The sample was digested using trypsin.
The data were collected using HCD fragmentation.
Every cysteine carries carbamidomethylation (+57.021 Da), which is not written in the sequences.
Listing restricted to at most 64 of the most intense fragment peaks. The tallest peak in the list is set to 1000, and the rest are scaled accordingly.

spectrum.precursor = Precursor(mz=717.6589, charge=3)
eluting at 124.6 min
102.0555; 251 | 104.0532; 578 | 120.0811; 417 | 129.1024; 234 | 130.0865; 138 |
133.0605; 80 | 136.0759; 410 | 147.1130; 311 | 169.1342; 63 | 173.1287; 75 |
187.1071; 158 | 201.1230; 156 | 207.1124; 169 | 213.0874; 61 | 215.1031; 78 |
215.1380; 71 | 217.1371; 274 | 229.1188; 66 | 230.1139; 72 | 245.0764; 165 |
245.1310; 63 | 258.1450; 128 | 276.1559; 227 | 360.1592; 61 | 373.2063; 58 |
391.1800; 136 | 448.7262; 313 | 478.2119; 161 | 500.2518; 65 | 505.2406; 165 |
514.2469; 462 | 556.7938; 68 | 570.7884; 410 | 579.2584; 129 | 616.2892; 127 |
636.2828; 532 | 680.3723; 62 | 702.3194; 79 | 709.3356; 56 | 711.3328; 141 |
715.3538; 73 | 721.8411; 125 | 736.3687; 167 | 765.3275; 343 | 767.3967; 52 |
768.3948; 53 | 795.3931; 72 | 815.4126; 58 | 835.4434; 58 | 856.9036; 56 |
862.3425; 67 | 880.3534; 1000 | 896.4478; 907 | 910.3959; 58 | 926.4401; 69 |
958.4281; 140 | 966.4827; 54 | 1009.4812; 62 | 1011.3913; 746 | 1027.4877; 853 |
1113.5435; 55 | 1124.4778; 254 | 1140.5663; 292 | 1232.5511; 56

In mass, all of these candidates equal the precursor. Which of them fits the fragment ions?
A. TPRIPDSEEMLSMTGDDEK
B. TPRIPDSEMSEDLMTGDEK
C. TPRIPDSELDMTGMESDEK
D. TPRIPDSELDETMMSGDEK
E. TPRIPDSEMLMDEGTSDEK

Option E.

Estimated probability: 99%
Annotated peaks:
y1	147.1130
y2	276.1559
y3	391.1800
y4	478.2119
y5	579.2584
y6	636.2828
y7	765.3275
y8	880.3534
y9	1011.3913
y10	1124.4778
b6	680.3723
b7	767.3967
b8	896.4478
b8^2+	448.7262
b9	1027.4877
b9^2+	514.2469
b10	1140.5663
b10^2+	570.7884
y1-18	129.1024
y1-17	130.0865
y2-18	258.1450
y8-18	862.3425
b9-18	1009.4812
b9-18^2+	505.2406
int(PD)	213.0874
int(ML-28)	217.1371
int(DE)	245.0764
int(ML)	245.1310
int(LMD)	360.1592
Imm-E	102.0555
Imm-M	104.0532